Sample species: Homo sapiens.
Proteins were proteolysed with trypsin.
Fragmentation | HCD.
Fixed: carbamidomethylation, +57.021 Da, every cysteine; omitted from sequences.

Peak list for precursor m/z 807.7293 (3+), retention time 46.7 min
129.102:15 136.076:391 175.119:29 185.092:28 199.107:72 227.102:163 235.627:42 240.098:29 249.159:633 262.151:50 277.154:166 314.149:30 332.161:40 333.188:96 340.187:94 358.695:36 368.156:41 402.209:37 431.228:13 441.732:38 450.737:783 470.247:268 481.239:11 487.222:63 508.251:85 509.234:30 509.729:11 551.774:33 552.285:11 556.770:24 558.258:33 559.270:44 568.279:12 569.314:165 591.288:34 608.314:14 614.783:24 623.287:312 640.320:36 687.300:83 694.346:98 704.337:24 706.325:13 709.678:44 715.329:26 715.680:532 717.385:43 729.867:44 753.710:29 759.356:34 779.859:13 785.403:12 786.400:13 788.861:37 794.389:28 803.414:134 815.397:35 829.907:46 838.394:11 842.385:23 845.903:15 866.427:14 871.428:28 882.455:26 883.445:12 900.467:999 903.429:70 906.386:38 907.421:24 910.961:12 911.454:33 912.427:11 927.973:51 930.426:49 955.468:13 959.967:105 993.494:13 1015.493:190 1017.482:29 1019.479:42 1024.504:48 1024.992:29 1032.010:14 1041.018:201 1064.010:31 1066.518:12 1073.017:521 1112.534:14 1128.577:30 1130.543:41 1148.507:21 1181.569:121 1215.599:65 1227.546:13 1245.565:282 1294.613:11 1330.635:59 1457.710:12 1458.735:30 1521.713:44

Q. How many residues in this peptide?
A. The peptide has 21 residues.

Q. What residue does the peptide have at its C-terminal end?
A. It is arginine (R).

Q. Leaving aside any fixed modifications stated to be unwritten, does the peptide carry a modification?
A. Yes, the peptide has oxidation on M6.

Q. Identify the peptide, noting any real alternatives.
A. YLPELM[Oxidation]AEKDSLDPSFVHASR
Assignment confidence: secure
Next best: none

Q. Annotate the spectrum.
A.
  900.467 y8
  450.737 y8 2+
  249.159 a2
  715.680 y19 3+
  1073.017 y19 2+
  136.076 immonium Y
  470.247 y4
  1041.018 y19-CH4SO 2+
  1015.493 y9
  277.154 b2
  569.314 y5
  227.102 int. PE
  803.414 y7
  959.967 y17 2+
  333.188 y3
  340.187 int. LPE
  508.251 y9 2+
  687.300 int. PELM[Oxidation]AE
  199.107 int. PE-CO
  903.429 y16 2+
  1215.599 y11
  487.222 int. PELM[Oxidation]
  1330.635 y12
  927.973 y17-CH4SO 2+
  262.151 y2
  829.907 y15 2+
  729.867 y13 2+
  1521.713 b13
  235.627 y4 2+
  332.161 int. LM[Oxidation]A
  441.732 y8-H2O 2+
  402.209 y7 2+
  358.695 y6 2+
  558.258 int. PELM[Oxidation]A
  1064.010 y19-H2O 2+
  1458.735 y13
  1128.577 y10
  175.119 y1
  871.428 y16-CH4SO 2+
  794.389 y14 2+
  185.092 int. PS
  882.455 y8-H2O
  608.314 y11 2+
  431.228 int. PSFV
  786.400 p-CH4SO 3+
  1457.710 b13-CH4SO
  883.445 y8-NH3
  785.403 y7-H2O
  552.285 y5-NH3